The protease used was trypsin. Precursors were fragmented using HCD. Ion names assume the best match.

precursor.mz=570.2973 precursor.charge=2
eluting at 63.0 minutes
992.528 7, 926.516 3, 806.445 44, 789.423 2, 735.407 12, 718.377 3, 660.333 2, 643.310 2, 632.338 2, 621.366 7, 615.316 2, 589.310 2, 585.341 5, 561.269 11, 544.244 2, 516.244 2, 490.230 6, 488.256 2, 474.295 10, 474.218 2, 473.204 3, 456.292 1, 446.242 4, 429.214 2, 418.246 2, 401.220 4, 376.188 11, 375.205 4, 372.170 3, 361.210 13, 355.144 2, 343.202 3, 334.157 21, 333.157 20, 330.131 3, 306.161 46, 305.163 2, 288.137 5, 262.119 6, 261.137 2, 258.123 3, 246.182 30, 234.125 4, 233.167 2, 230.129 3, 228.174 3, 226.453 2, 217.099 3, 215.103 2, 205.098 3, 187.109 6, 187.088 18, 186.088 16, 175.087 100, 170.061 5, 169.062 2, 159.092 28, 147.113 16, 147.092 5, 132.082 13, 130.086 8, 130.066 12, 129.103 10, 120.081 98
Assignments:
m/z 120.081: F immonium
m/z 306.161: a2
m/z 806.445: y7
m/z 246.182: y2
m/z 159.092: W immonium
m/z 334.157: b2
m/z 333.157: internal-ANF
m/z 147.113: y1
m/z 186.088: internal-AN
m/z 361.210: y3
m/z 735.407: y6
m/z 376.188: internal-FLD
m/z 474.295: y4
m/z 129.103: y1-H2O
m/z 130.086: y1-NH3
m/z 621.366: y5
m/z 992.528: y8
m/z 262.119: internal-NF
m/z 187.109: internal-DV-CO
m/z 490.230: internal-NFLD
m/z 446.242: internal-ANFL
m/z 234.125: internal-NF-CO
m/z 375.205: internal-NFL
m/z 230.129: internal-WA-CO
m/z 372.170: internal-WAN
m/z 258.123: internal-WA
m/z 343.202: y3-H2O
m/z 718.377: y6-NH3
m/z 215.103: internal-DV
m/z 789.423: y7-NH3
m/z 488.256: y8-NH3++
Putative peptide: FWANFLDVK (prob. 0.99)
Calculated monoisotopic mass: 1138.5811 Da | Error: -0.9 ppm | Cleavages seen: 8 of 8 | Neutral mass: 1138.580 Da